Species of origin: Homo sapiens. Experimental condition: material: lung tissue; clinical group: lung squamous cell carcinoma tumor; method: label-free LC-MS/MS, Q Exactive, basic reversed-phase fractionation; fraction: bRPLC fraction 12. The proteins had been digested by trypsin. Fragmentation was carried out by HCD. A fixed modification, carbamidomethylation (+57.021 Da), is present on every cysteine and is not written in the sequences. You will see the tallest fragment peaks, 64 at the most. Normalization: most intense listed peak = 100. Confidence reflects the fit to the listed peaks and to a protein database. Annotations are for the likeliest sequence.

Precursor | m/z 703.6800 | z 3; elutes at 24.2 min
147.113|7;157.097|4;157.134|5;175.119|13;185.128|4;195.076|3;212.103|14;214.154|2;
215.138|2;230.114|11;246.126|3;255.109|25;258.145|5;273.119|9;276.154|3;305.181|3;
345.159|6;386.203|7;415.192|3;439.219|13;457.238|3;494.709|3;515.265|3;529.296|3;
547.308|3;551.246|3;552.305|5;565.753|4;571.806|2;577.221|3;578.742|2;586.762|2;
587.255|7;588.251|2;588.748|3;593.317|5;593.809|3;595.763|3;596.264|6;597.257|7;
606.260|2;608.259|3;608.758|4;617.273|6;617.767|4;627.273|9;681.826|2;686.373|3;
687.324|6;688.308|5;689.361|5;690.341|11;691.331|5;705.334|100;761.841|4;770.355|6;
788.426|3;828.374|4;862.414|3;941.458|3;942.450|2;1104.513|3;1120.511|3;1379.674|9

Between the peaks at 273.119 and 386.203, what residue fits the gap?
The match is leucine or isoleucine (L/I): gap 113.084, residue mass 113.084.

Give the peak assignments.
147.11	y1
255.11	b2-H2O
258.15	y2-H2O
273.12	b2
276.15	y2
345.16	AIC internal
386.20	b3
439.22	y3
457.24	b4
552.31	y4
681.83	y11-NH3++
689.36	y5
690.34	y11++
761.84	y12-NH3++
770.36	y12++
788.43	y6
862.41	y14++
941.46	b8
1379.67	y11

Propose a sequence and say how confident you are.
(+43.01)-TQIAICPNNHEVHIYEK
ID confidence: 99%

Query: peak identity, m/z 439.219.
Assignment for m/z 439.219: y3, i.e. the last 3 residues (YEK), charge 1+.

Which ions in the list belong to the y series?
y1, y2, y3, y4, y5, y6, y11, y12 and y14.

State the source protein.
Actin-related protein 2/3 complex subunit 1B (ARPC1B, O15143), residues 21 to 37.